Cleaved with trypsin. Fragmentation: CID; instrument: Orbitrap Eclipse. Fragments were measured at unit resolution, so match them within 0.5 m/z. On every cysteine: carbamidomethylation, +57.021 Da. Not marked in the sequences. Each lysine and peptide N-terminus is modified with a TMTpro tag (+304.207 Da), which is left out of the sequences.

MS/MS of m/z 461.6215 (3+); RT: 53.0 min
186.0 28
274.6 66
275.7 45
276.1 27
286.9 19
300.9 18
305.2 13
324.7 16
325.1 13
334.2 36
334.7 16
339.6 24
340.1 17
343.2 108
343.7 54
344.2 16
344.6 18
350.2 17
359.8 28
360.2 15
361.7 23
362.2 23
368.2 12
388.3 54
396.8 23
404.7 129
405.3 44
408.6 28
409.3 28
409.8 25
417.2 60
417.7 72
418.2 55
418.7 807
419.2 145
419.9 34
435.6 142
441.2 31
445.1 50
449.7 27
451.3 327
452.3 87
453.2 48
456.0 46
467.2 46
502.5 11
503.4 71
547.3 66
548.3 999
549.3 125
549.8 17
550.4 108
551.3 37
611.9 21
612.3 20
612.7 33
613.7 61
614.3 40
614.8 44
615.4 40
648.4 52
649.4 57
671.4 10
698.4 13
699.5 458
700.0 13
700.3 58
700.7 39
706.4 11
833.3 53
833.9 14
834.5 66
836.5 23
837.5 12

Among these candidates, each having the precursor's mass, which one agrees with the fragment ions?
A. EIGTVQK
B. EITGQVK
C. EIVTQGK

B fits best. How many b and y ions does each candidate match? 5 for A, 10 for B and 4 for C.

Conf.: near certain, 99%
Peaks accounted for: y5++ at 418.7, y1+ at 451.3, y2+ at 550.4, y1+ 13C at 452.3, b2+ at 547.3, b3+ at 648.4, y2+ 13C at 551.3, y5+ at 836.5, y5+ 13C at 837.5